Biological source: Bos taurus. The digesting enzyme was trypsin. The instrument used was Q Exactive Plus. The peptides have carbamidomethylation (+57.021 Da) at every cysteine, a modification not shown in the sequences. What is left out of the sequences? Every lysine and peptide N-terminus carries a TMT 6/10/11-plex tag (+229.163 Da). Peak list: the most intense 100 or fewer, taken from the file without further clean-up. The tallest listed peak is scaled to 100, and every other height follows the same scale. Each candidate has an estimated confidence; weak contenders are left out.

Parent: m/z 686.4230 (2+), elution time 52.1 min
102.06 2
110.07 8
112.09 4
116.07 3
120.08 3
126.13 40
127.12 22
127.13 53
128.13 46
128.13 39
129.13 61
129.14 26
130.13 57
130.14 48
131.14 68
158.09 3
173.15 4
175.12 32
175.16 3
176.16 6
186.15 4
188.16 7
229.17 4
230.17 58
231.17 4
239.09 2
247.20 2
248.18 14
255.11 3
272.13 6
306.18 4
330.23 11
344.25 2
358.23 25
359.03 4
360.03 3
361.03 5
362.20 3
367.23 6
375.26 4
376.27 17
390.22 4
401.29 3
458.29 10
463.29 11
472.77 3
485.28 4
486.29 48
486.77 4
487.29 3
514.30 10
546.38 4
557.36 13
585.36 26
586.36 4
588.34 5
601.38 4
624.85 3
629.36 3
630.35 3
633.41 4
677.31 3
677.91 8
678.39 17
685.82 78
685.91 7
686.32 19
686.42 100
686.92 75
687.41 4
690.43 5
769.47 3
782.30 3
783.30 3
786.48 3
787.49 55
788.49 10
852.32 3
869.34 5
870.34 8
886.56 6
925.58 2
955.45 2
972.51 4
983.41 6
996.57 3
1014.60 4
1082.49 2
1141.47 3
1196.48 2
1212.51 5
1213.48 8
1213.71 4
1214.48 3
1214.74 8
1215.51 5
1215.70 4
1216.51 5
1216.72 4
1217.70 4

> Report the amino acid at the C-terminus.
K, that is, lysine.

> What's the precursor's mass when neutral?
(m/z − 1.00728) × 2 = 1370.831 Da.

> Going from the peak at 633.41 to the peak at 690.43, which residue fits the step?
Peak-to-peak difference 57.02; matches glycine (G), residue mass 57.02.

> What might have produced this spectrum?
QQVPGSGLK (99%)

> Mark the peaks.
- y(1), 376.27
- y(3), 546.38
- y(4), 633.41
- y(5), 690.43
- y(6), 787.49
- y(7), 886.56
- y(8), 1014.60
- b(1), 358.23
- b(2), 486.29
- b(3), 585.36
- b(8), 996.57
- y(6)-H2O, 769.47
- a(1), 330.23
- a(2), 458.29
- a(3), 557.36
- prec-NH3++, 677.91
- prec++, 686.42
- intact tag, 230.17
- tag reporter, 126.13
- tag reporter, 127.12
- tag reporter, 127.13
- tag reporter, 128.13
- tag reporter, 128.13
- tag reporter, 129.13
- tag reporter, 129.14
- tag reporter, 130.13
- tag reporter, 130.14
- tag reporter, 131.14
- intact tag iso1, 231.17
- b(2) iso1, 487.29
- b(3) iso1, 586.36
- prec++ iso1, 686.92
- y(6) iso1, 788.49

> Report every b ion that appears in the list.
b1, b2, b3 and b8.

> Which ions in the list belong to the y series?
y1, y3, y4, y5, y6, y7 and y8.